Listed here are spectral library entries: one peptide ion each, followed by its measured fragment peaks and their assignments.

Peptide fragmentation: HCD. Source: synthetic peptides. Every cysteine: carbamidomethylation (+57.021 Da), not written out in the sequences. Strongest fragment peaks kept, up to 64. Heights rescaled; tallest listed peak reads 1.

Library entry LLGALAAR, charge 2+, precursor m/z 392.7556
mass_to_charge:671.420; y:0.17; annotation:y7
mass_to_charge:558.336; y:1.00; annotation:y6
mass_to_charge:541.311; y:0.03; annotation:y6-NH3
mass_to_charge:501.314; y:0.06; annotation:y5
mass_to_charge:458.307; y:0.02
mass_to_charge:430.277; y:0.09; annotation:y4
mass_to_charge:413.250; y:0.01; annotation:y4-NH3
mass_to_charge:384.225; y:0.02
mass_to_charge:356.230; y:0.02
mass_to_charge:341.208; y:0.01
mass_to_charge:327.241; y:0.01
mass_to_charge:317.193; y:0.07; annotation:y3
mass_to_charge:313.187; y:0.05; annotation:internal GALA
mass_to_charge:300.167; y:0.04; annotation:y3-NH3
mass_to_charge:299.139; y:0.01
mass_to_charge:285.193; y:0.02
mass_to_charge:284.197; y:0.04; annotation:b3
mass_to_charge:271.140; y:0.02
mass_to_charge:251.103; y:0.04
mass_to_charge:246.156; y:0.02; annotation:y2
mass_to_charge:242.150; y:0.10; annotation:internal LGA
mass_to_charge:229.130; y:0.03; annotation:y2-NH3
mass_to_charge:227.175; y:0.08; annotation:b2
mass_to_charge:199.180; y:0.43; annotation:a2
mass_to_charge:197.129; y:0.01
mass_to_charge:185.128; y:0.02; annotation:internal AL
mass_to_charge:175.119; y:0.14; annotation:y1
mass_to_charge:171.113; y:0.02; annotation:internal LG
mass_to_charge:170.060; y:0.02
mass_to_charge:158.092; y:0.03; annotation:y1-NH3
mass_to_charge:143.118; y:0.01; annotation:internal LG-CO
mass_to_charge:136.076; y:0.03
mass_to_charge:120.081; y:0.01
mass_to_charge:112.087; y:0.01; annotation:imm R-NH3
Chance of being right: 0.99

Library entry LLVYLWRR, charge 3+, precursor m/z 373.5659
mass_to_charge:849.497; y:0.01
mass_to_charge:831.487; y:0.02
mass_to_charge:793.447; y:0.03; annotation:y5
mass_to_charge:776.420; y:0.08; annotation:y5-NH3
mass_to_charge:736.415; y:0.03
mass_to_charge:718.403; y:0.02
mass_to_charge:632.360; y:0.03
mass_to_charge:630.384; y:0.03; annotation:y4
mass_to_charge:613.357; y:0.07; annotation:y4-NH3
mass_to_charge:575.339; y:0.02
mass_to_charge:557.369; y:0.01
mass_to_charge:535.339; y:0.02
mass_to_charge:517.300; y:0.03; annotation:y3
mass_to_charge:513.303; y:0.01
mass_to_charge:503.303; y:0.65; annotation:y7++
mass_to_charge:500.272; y:0.05; annotation:y3-NH3
mass_to_charge:486.340; y:0.09
mass_to_charge:446.761; y:1.00; annotation:y6++
mass_to_charge:438.251; y:0.01; annotation:y6-NH3++
mass_to_charge:397.227; y:0.18; annotation:y5++
mass_to_charge:388.715; y:0.01; annotation:y5-NH3++
mass_to_charge:376.222; y:0.02; annotation:internal LVY
mass_to_charge:315.695; y:0.03; annotation:y4++
mass_to_charge:294.956; y:0.01
mass_to_charge:263.139; y:0.05; annotation:internal VY
mass_to_charge:261.157; y:0.04
mass_to_charge:260.197; y:0.04
mass_to_charge:260.161; y:0.01
mass_to_charge:257.156; y:0.01
mass_to_charge:249.159; y:0.02
mass_to_charge:242.150; y:0.02
mass_to_charge:235.144; y:0.07; annotation:internal VY-CO
mass_to_charge:233.165; y:0.07
mass_to_charge:228.134; y:0.01
mass_to_charge:227.175; y:0.09; annotation:b2
mass_to_charge:213.160; y:0.03; annotation:internal LV
mass_to_charge:207.968; y:0.01
mass_to_charge:207.112; y:0.01
mass_to_charge:203.139; y:0.02
mass_to_charge:199.180; y:0.26; annotation:a2
mass_to_charge:199.146; y:0.01
mass_to_charge:185.165; y:0.06; annotation:internal LV-CO
mass_to_charge:183.150; y:0.01
mass_to_charge:175.119; y:0.11; annotation:y1
mass_to_charge:171.113; y:0.02
mass_to_charge:147.113; y:0.14
mass_to_charge:143.118; y:0.02
mass_to_charge:136.076; y:0.06; annotation:imm Y
mass_to_charge:130.086; y:0.02
mass_to_charge:129.102; y:0.04
mass_to_charge:120.081; y:0.04
mass_to_charge:112.087; y:0.02; annotation:imm R-NH3
Chance of being right: 0.99

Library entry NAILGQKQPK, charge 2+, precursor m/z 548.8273
mass_to_charge:968.545; y:0.01
mass_to_charge:966.536; y:0.01
mass_to_charge:933.411; y:0.01
mass_to_charge:911.567; y:0.24; annotation:y8
mass_to_charge:894.545; y:0.01; annotation:y8-NH3
mass_to_charge:867.406; y:0.01
mass_to_charge:853.489; y:0.20; annotation:b8
mass_to_charge:836.465; y:0.04; annotation:b8-NH3
mass_to_charge:835.473; y:0.03; annotation:b8-H2O
mass_to_charge:820.333; y:0.06
mass_to_charge:808.461; y:0.03
mass_to_charge:798.483; y:1.00; annotation:y7
mass_to_charge:781.467; y:0.03
mass_to_charge:780.473; y:0.01
mass_to_charge:725.433; y:0.04; annotation:b7
mass_to_charge:685.399; y:0.76; annotation:y6
mass_to_charge:668.392; y:0.04
mass_to_charge:667.390; y:0.01
mass_to_charge:628.378; y:0.07; annotation:y5
mass_to_charge:597.335; y:0.03; annotation:b6
mass_to_charge:555.325; y:0.11
mass_to_charge:540.315; y:0.47; annotation:prec-NH3++
mass_to_charge:539.827; y:0.05; annotation:prec-H2O++
mass_to_charge:537.313; y:0.02
mass_to_charge:531.805; y:0.05
mass_to_charge:531.310; y:0.04
mass_to_charge:500.320; y:0.06; annotation:y4
mass_to_charge:496.798; y:0.13
mass_to_charge:491.806; y:0.19; annotation:y9++
mass_to_charge:483.774; y:0.02
mass_to_charge:469.276; y:0.02; annotation:b5
mass_to_charge:456.287; y:0.58; annotation:y8++
mass_to_charge:452.252; y:0.01; annotation:b5-NH3
mass_to_charge:447.773; y:0.01; annotation:y8-NH3++
mass_to_charge:442.240; y:0.06; annotation:internal GQKQ
mass_to_charge:434.201; y:0.01
mass_to_charge:427.265; y:0.02; annotation:internal LGQK
mass_to_charge:424.236; y:0.01
mass_to_charge:412.255; y:0.11; annotation:b4
mass_to_charge:399.745; y:0.14; annotation:y7++
mass_to_charge:395.231; y:0.01; annotation:b4-NH3
mass_to_charge:372.225; y:0.08; annotation:y3
mass_to_charge:355.195; y:0.04; annotation:y3-NH3
mass_to_charge:354.213; y:0.04; annotation:b7-H2O++
mass_to_charge:343.201; y:0.02; annotation:y6++
mass_to_charge:314.182; y:0.02; annotation:internal GQK
mass_to_charge:299.171; y:0.90; annotation:b3
mass_to_charge:282.144; y:0.04; annotation:b3-NH3
mass_to_charge:281.161; y:0.02; annotation:b3-H2O
mass_to_charge:277.155; y:0.03
mass_to_charge:271.176; y:0.12; annotation:a3
mass_to_charge:254.151; y:0.01
mass_to_charge:249.160; y:0.07
mass_to_charge:244.165; y:0.32; annotation:y2
mass_to_charge:240.134; y:0.02
mass_to_charge:227.176; y:0.02; annotation:internal IL
mass_to_charge:226.156; y:0.03; annotation:y2-H2O
mass_to_charge:199.180; y:0.03; annotation:internal IL-CO
mass_to_charge:186.087; y:0.54; annotation:b2
mass_to_charge:158.092; y:0.20; annotation:a2
mass_to_charge:147.113; y:0.02; annotation:y1
mass_to_charge:141.066; y:0.02
mass_to_charge:136.076; y:0.05
mass_to_charge:129.102; y:0.03; annotation:y1-H2O
Chance of being right: 0.99

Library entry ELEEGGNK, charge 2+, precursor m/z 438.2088
mass_to_charge:784.976; y:0.10
mass_to_charge:724.076; y:0.09
mass_to_charge:704.370; y:0.31
mass_to_charge:658.577; y:0.09
mass_to_charge:644.410; y:0.11
mass_to_charge:634.300; y:0.12
mass_to_charge:633.285; y:0.77; annotation:y6
mass_to_charge:623.134; y:0.09
mass_to_charge:616.290; y:0.19
mass_to_charge:615.276; y:0.34; annotation:y6-H2O
mass_to_charge:605.291; y:0.37
mass_to_charge:598.264; y:0.13
mass_to_charge:597.261; y:0.12
mass_to_charge:569.105; y:0.09
mass_to_charge:505.256; y:0.27
mass_to_charge:504.242; y:0.50; annotation:y5
mass_to_charge:486.229; y:0.16; annotation:y5-H2O
mass_to_charge:476.244; y:0.20
mass_to_charge:429.726; y:0.16
mass_to_charge:428.730; y:0.91
mass_to_charge:405.735; y:0.18
mass_to_charge:391.029; y:0.09
mass_to_charge:375.200; y:0.80; annotation:y4
mass_to_charge:354.166; y:0.18; annotation:b3-H2O
mass_to_charge:353.182; y:0.10
mass_to_charge:318.177; y:0.13; annotation:y3
mass_to_charge:308.140; y:0.10; annotation:y6-H2O++
mass_to_charge:259.091; y:0.10; annotation:internal EE
mass_to_charge:243.540; y:0.08
mass_to_charge:241.082; y:0.23; annotation:internal EE-H2O
mass_to_charge:225.123; y:0.43; annotation:b2-H2O
mass_to_charge:218.150; y:0.08
mass_to_charge:215.139; y:0.43; annotation:a2
mass_to_charge:203.102; y:0.11
mass_to_charge:201.124; y:0.11
mass_to_charge:197.129; y:1.00
mass_to_charge:191.216; y:0.09
mass_to_charge:176.112; y:0.05
mass_to_charge:173.091; y:0.10
mass_to_charge:165.745; y:0.10
mass_to_charge:147.113; y:0.22; annotation:y1
mass_to_charge:136.075; y:0.09
mass_to_charge:130.086; y:0.13; annotation:y1-NH3
mass_to_charge:129.103; y:0.51; annotation:y1-H2O
mass_to_charge:129.066; y:0.05
mass_to_charge:109.504; y:0.03
mass_to_charge:105.148; y:0.03
mass_to_charge:102.054; y:0.26; annotation:a1
mass_to_charge:101.070; y:0.05
Chance of being right: 0.99